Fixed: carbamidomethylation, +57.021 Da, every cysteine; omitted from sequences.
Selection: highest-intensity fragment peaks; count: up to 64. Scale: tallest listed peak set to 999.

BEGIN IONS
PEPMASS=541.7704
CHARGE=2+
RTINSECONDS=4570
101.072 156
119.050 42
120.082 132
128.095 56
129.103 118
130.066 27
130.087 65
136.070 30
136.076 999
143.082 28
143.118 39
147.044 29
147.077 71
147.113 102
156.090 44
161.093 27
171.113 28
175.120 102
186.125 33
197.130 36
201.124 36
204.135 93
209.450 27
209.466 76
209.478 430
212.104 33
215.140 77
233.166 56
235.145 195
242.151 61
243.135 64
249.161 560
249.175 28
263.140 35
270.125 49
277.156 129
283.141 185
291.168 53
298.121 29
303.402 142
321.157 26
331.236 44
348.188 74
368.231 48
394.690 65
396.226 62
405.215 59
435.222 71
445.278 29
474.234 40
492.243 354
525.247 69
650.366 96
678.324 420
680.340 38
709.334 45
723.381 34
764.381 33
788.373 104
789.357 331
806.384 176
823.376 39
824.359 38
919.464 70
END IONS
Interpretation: YLQWGSGSGK [0.99]
Theoretical neutral mass: 1081.5193 Da; Error: +6.4 ppm; Matched intensity: 60%; Bonds covered: 9 of 9; Taxon: Drosophila melanogaster; Observed mass: 1081.526 Da; Residues the ladder does not order: none
Marked peaks: 101.072 is imm. Q, 129.103 is y1-H2O+, 130.087 is y1-NH3+, 136.076 is imm. Y, 147.113 is y1+, 186.125 is y2-H2O+, 204.135 is y2+, 242.151 is internal LQ, 249.161 is a2+, 277.156 is b2+, 291.168 is y3+, 348.188 is y4+, 394.690 is y8-H2O++, 405.215 is b3+, 435.222 is y5+, 474.234 is y6-H2O+, 492.243 is y6+, 678.324 is y7+, 788.373 is y8-H2O+, 789.357 is y8-NH3+, 806.384 is y8+, 919.464 is y9+

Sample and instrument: Sample origin: Drosophila melanogaster. Enzyme used for proteolysis: trypsin. The method of fragmentation was HCD.